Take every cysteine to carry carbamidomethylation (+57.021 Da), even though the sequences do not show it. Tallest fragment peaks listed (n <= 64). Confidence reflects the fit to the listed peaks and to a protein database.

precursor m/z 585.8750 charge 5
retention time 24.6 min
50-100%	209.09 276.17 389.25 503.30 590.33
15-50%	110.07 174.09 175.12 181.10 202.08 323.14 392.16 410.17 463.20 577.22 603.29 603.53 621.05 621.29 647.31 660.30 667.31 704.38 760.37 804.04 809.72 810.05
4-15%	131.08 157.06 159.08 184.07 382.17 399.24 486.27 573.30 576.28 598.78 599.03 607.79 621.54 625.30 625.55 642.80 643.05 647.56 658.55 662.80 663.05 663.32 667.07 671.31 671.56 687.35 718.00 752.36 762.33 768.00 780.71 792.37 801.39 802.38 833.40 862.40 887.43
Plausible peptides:
1. EPNSASSTHQMHVSLKEDENNSNITR: 99%
Intensity explained: 55% | Source protein: Outer kinetochore KNL1 complex subunit KNL1 (KNL1, Q8NG31) | Location: 273-298 | Neutral mass: 2924.339 Da
Fragment ions: imm H at 110.07, internal SA-CO at 131.08, internal SA at 159.08, internal NS-CO at 174.09, y1 at 175.12, internal NS-H2O at 184.07, internal NS at 202.08, b2-H2O at 209.09, y2 at 276.17, b3-H2O at 323.14, y3 at 389.25, b4-H2O at 410.17, y4-NH3 at 486.27, y4 at 503.30, y5-NH3 at 573.30, y5 at 590.33, y6-NH3 at 687.35, y6 at 704.38, y13^2 at 760.37, y20^3 at 780.71, y7-NH3 at 801.39, y21^3 at 809.72, y22^3 at 833.40, y23^3 at 862.40

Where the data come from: Material from Homo sapiens was analysed. For digestion, trypsin was used. MS/MS fragmentation: HCD.